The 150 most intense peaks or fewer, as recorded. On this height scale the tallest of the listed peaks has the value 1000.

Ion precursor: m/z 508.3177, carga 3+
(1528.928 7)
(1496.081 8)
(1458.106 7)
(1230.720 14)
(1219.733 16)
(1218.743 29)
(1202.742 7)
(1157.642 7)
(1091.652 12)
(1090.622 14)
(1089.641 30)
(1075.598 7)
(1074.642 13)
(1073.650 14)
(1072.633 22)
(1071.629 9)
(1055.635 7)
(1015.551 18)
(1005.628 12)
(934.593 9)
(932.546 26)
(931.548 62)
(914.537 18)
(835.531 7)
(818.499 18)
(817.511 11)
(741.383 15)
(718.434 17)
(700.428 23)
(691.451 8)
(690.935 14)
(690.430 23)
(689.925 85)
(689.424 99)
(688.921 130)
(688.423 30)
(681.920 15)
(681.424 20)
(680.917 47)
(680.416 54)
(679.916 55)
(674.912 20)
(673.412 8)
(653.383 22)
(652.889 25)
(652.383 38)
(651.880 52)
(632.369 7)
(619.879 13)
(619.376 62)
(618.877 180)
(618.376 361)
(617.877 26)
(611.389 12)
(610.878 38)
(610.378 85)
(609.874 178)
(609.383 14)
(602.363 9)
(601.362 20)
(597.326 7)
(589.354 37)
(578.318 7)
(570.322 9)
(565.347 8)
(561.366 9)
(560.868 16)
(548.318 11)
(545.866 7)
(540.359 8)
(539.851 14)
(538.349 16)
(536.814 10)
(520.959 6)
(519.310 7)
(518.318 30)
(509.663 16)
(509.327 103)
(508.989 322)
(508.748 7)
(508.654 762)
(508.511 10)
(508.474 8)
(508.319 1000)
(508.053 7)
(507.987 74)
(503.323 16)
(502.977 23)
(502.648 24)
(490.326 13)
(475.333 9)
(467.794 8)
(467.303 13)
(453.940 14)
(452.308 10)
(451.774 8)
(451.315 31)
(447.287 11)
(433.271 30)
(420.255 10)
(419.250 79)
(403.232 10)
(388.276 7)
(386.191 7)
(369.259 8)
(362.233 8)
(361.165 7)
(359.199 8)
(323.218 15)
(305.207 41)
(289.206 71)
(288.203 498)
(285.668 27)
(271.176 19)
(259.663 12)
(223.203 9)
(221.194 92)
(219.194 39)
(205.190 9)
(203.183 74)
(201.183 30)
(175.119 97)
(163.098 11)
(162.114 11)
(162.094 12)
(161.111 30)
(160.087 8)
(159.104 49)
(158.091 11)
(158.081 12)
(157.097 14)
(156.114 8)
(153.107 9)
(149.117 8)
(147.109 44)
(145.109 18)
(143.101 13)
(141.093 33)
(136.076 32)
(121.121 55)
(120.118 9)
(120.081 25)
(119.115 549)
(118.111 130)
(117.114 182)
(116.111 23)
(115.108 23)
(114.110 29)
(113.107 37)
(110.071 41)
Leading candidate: (itraq8)-NVAVK(itraq8)DLR (confidence 0.99)
PTMs: an iTRAQ 8-plex tag on the N-terminus and an iTRAQ 8-plex tag on K5
Explained intensity: 70%
Bond coverage: 7 of 7
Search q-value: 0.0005
Residues whose order the peaks leave open: none
Assigned peaks: {"175.119": "y1", "288.203": "y2", "403.232": "y3", "835.531": "y4", "934.593": "y5", "467.794": "y5(2+)", "1005.628": "y6", "503.323": "y6(2+)", "419.250": "b1", "518.318": "b2", "589.354": "b3", "688.423": "b4", "560.868": "b5(2+)", "618.376": "b6(2+)", "674.912": "b7(2+)", "158.091": "y1-17", "271.176": "y2-17", "817.511": "y4-18", "818.499": "y4-17", "1218.743": "b6-17", "609.383": "b6-18(2+)", "609.874": "b6-17(2+)", "490.326": "a2", "502.648": "p-17(3+)", "508.319": "p(3+)", "718.434": "internal AVK(itraq8)D", "113.107": "reporter", "114.110": "reporter", "115.108": "reporter", "116.111": "reporter", "117.114": "reporter", "118.111": "reporter", "119.115": "reporter", "120.118": "reporter", "121.121": "reporter", "289.206": "y2 M+1", "420.255": "b1 M+1", "508.654": "p(3+) M+1", "508.989": "p(3+) M+2", "509.327": "p(3+) M+3", "561.366": "b5(2+) M+1", "610.378": "b6-17(2+) M+1", "610.878": "b6-17(2+) M+2", "618.877": "b6(2+) M+1", "619.376": "b6(2+) M+2", "619.879": "b6(2+) M+3"}

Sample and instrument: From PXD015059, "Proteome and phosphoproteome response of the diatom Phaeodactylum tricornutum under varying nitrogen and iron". In terms of species, the sample is from Phaeodactylum tricornutum. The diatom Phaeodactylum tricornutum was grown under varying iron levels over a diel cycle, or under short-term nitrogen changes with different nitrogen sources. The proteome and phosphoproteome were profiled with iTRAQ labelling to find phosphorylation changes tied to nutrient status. Digestion was done with trypsin. The mass spectrometer used for acquisition was LTQ Orbitrap Velos.